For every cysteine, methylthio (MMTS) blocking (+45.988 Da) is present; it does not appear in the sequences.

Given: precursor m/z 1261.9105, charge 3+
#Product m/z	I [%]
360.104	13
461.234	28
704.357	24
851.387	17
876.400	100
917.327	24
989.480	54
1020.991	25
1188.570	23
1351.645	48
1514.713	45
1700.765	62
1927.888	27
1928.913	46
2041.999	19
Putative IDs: {"LEEDDEGELEQAQAWINLGEYYAQIGDKDNAEK": 0.90}
Modified residues: none; Precursor error: +0.7 ppm; Source protein: 26S proteasome regulatory subunit RPN7 (RPN7, Q06103); Protein positions: 120-152; Organism: Saccharomyces cerevisiae; Neutral mass: 3782.710 Da
Matched peaks: 461.23 (y4); 704.36 (y6); 876.40 (y8); 989.48 (y9); 1188.57 (y11); 1351.65 (y12); 1514.71 (y13); 1700.77 (y15); 1927.89 (y17); 1020.99 (y18(2+)); 917.33 (b8); 360.10 (internal EDD)

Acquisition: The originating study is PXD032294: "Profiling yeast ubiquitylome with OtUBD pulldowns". Source organism: Saccharomyces cerevisiae. The sample: material: whole cell lysate, affinity pulldown eluate; medium: YPD; time: mid-exponential phase. Digestion protease: trypsin. Recorded on Q Exactive.